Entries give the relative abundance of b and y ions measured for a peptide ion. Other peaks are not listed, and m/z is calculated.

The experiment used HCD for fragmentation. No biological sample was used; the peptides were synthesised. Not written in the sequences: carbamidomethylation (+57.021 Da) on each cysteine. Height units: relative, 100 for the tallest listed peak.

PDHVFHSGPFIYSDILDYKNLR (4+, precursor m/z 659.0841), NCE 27
(175.119,17%) <y1>
(213.087,20%) <b2>
(347.206,81%) <y5²⁺>
(350.146,14%) <b3>
(367.174,35%) <b6²⁺>
(402.246,24%) <y3>
(404.719,19%) <y6²⁺>
(410.690,31%) <b7²⁺>
(439.201,27%) <b8²⁺>
(449.214,20%) <b4>
(461.261,18%) <y7²⁺>
(487.728,16%) <b9²⁺>
(517.803,25%) <y8²⁺>
(530.341,17%) <y4>
(561.262,41%) <b10²⁺>
(586.314,64%) <y14³⁺>
(617.804,45%) <b11²⁺>
(618.833,64%) <y10²⁺>
(693.404,38%) <y5>
(700.364,100%) <y11²⁺>
(756.906,47%) <y12²⁺>
(800.365,82%) <b14²⁺>
(807.750,59%) <y20³⁺>
(808.431,68%) <y6>
(846.092,29%) <y21³⁺>
(907.478,24%) <y15²⁺>
(921.515,36%) <y7>
(950.994,40%) <y16²⁺>

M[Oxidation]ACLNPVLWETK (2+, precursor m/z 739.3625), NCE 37
(147.113,16%) <y1>
(219.080,49%) <b2>
(248.160,61%) <y2>
(377.203,26%) <y3>
(379.110,100%) <b3>
(436.747,3%) <y7²⁺>
(492.194,6%) <b4>
(563.282,74%) <y4>
(606.237,8%) <b5>
(676.366,50%) <y5>
(775.435,7%) <y6>
(802.359,1%) <b7>
(872.488,74%) <y7>
(915.443,1%) <b8>
(986.531,20%) <y8>
(1099.615,10%) <y9>
(1259.645,7%) <y10>
(1330.682,1%) <y11>

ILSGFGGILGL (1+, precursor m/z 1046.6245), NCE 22
(529.334,13%) <y6>
(632.340,30%) <b7>
(745.424,83%) <b8>
(820.456,30%) <y9>
(858.508,100%) <b9>
(915.530,54%) <b10>